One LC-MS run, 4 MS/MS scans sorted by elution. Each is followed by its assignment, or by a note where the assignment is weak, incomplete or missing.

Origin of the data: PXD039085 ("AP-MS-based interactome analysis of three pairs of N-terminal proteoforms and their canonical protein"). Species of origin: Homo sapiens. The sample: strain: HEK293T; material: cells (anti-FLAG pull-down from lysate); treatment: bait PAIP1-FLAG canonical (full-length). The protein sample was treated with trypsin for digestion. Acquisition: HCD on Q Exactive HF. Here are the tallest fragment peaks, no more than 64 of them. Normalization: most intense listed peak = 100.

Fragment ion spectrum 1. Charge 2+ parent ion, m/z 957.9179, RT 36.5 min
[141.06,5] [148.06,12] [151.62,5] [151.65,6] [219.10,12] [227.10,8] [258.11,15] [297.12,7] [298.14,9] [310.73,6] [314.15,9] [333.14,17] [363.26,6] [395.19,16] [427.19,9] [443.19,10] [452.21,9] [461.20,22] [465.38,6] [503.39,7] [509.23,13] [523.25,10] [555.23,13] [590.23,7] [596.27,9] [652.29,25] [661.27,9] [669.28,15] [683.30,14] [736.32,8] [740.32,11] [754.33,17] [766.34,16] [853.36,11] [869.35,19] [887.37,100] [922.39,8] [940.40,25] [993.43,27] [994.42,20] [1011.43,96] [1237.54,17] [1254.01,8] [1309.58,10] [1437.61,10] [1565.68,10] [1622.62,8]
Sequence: unknown
Neutral mass: 1913.821 Da

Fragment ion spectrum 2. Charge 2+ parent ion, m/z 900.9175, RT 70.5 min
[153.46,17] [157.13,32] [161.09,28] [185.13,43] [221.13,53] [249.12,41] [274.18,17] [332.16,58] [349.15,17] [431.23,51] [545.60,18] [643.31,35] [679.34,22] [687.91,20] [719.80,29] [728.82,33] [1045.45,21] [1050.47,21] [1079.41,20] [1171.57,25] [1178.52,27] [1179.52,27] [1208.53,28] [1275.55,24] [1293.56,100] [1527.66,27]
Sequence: unknown
Neutral mass: 1799.820 Da

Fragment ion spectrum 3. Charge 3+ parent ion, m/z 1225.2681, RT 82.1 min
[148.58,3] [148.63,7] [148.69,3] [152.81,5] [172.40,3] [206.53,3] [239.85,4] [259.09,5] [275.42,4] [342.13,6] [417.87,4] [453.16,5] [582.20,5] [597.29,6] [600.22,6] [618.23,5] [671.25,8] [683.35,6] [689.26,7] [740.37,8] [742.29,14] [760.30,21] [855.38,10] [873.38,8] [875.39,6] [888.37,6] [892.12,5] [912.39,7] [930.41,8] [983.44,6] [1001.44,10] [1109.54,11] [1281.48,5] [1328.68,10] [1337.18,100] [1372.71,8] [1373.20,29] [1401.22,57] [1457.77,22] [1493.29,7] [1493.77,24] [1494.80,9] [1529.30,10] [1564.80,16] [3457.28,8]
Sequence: EEETEAAIGAPPTATEGPETKPVLMALAEGPGAEGPR - 90%
Chemical formula: C157H253N41O58S
Protein's organism: Homo sapiens
Neutral mass: 3672.782 Da
Stretches of unproven order: E3-E5, P11-K21, P22-E29, P31-R37
Fragment assignments:
ion	m/z
y27++	1337.18
y29++	1401.22
y30++	1457.77
b7+	760.30
y16+	1564.80
b7-H2O+	742.29
y27-NH3++	1328.68
b10+	1001.44
b8-H2O+	855.38
b6-H2O+	671.25
y28++	1372.71
b9+	930.41
y8+	740.37
b8+	873.38
b9-H2O+	912.39
y31++	1493.29
b6+	689.26
y7+	683.35
b5-H2O+	600.22
b10-H2O+	983.44
b5+	618.23
b2+	259.09

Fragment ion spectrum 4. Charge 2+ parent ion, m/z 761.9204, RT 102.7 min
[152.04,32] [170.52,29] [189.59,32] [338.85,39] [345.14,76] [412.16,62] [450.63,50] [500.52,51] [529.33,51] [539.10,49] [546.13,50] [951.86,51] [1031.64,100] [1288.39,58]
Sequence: TDQFPLFLIIMGK - 55%; else other - 45%
Neutral mass: 1521.826 Da
Fragment assignments:
ion	m/z
y9+	1031.64
b3+	345.14